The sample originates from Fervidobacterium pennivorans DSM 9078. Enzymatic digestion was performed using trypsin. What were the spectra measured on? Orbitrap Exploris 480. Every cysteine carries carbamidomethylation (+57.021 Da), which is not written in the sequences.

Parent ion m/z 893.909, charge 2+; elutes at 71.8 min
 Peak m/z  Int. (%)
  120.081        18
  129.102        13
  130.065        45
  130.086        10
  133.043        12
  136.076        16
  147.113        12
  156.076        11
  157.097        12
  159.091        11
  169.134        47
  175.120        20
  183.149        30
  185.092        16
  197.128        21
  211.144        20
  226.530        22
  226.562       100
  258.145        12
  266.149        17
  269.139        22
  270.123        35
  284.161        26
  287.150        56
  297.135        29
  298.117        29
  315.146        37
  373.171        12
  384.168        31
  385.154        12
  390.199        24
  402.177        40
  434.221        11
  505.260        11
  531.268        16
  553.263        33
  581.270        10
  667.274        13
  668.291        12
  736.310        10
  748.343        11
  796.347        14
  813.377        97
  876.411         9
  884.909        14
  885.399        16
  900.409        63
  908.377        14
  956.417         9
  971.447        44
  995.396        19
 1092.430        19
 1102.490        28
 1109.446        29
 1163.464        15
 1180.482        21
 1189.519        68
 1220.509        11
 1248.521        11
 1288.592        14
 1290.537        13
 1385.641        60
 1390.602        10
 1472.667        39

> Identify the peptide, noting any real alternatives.
QWSPVSMASPYYNEK [confident]

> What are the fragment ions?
[(147.11, "y_1"), (390.20, "y_3"), (553.26, "y_4"), (813.38, "y_6"), (900.41, "y_7"), (971.45, "y_8"), (1102.49, "y_9"), (1189.52, "y_10"), (1288.59, "y_11"), (1385.64, "y_12"), (1472.67, "y_13"), (315.15, "b_2"), (402.18, "b_3"), (129.10, "y_1-H2O"), (130.09, "y_1-NH3"), (258.15, "y_2-H2O"), (373.17, "y_3-NH3"), (796.35, "y_6-NH3"), (297.14, "b_2-H2O"), (298.12, "b_2-NH3"), (384.17, "b_3-H2O"), (385.15, "b_3-NH3"), (581.27, "b_5-NH3"), (287.15, "a_2"), (884.91, "precursor-H2O^2"), (885.40, "precursor-NH3^2"), (157.10, "internal-SP-CO"), (169.13, "internal-PV-CO"), (185.09, "internal-SP"), (197.13, "internal-PV"), (266.15, "internal-SPV-H2O"), (284.16, "internal-SPV"), (667.27, "internal-PYYNE"), (136.08, "imm. Y"), (159.09, "imm. W")]